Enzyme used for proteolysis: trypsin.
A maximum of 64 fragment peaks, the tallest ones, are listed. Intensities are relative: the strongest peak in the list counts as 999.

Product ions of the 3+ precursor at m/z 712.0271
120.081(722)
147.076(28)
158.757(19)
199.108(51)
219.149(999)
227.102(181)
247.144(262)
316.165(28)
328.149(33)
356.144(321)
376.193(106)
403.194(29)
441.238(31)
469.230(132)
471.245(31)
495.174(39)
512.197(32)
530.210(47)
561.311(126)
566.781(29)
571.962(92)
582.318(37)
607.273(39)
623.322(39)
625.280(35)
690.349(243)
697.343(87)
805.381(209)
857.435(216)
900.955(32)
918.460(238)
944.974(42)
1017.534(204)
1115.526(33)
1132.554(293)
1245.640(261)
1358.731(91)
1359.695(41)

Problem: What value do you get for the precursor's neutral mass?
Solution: That works out to 2133.059 Da: (m/z − 1.00728) × 3.

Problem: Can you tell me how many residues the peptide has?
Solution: The peptide is 19 residues long.

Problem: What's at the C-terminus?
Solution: Arginine [R].

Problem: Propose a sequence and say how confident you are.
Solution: FVSSPEEILDVIDEGKSNR - very strong, 99%

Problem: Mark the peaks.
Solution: 376.193 y3+; 561.311 y5+; 690.349 y6+; 805.381 y7+; 403.194 y7++; 918.460 y8+; 1017.534 y9+; 1132.554 y10+; 566.781 y10++; 1245.640 y11+; 623.322 y11++; 1358.731 y12+; 857.435 y15++; 900.955 y16++; 247.144 b2+; 1115.526 y10-NH3+; 316.165 b3-H2O+; 219.149 a2+; 199.108 int(PE-CO); 227.102 int(PE); 356.144 int(PEE); 469.230 int(PEEI); 471.245 int(EILD); 697.343 int(PEEILD); 120.081 imm F

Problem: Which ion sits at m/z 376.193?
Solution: m/z 376.193 is assigned as y3+, that is, the last 3 residues (SNR), charge 1+.

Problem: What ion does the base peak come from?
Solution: The peak at m/z 219.149 is assigned to a2+, which represents the first 2 residues (FV), charge 1+, minus CO.

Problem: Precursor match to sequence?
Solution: The theoretical value, m/z 712.0269, yields a relative error of +0.2 ppm.